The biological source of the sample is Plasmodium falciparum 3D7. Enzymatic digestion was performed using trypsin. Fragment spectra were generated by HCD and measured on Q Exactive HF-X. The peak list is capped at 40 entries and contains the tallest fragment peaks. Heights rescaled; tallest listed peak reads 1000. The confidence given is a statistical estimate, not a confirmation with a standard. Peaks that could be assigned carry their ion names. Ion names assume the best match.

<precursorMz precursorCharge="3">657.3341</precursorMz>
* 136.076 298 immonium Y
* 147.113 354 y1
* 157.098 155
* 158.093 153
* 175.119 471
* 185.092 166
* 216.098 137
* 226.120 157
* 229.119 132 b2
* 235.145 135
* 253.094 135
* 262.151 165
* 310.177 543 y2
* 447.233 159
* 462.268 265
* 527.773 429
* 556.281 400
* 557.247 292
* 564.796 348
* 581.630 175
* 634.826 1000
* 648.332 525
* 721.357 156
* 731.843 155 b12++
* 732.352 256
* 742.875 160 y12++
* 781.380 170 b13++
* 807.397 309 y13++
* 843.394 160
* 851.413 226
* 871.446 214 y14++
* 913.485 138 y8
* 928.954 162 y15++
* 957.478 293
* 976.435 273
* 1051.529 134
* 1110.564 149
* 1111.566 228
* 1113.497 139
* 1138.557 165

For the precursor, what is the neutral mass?
The m/z less the proton mass (1.00728), all multiplied by 3, is 1968.980 Da.

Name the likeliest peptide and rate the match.
LDKEDNRWPGHNVVYK
Confidence in the match: 99%